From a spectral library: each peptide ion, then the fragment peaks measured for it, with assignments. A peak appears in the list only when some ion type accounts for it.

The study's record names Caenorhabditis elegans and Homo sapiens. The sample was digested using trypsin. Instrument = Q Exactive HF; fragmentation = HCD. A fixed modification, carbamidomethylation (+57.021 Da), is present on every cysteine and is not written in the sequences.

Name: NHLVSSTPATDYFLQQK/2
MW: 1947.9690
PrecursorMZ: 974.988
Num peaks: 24
136.0753 5 Y immonium
147.1118 6 y1
224.1122 5 a2
235.0821 36 b2-17
252.1084 100 b2
257.1589 5 y2-18
258.1441 9 y2-17
347.1798 9 b3-18
348.1658 14 b3-17
365.1924 74 b3
385.1682 7 PATD internal
385.2183 9 y3-18
386.2027 11 y3-17
447.2309 7 b4-17
464.2587 20 b4
516.3126 12 y4
551.2988 7 b5
663.3796 7 y5
826.4371 10 y6
941.4681 9 y7
1210.6002 21 y10
1311.6576 7 y11
1398.6641 5 y12
1485.7000 13 y13
ID confidence: 99%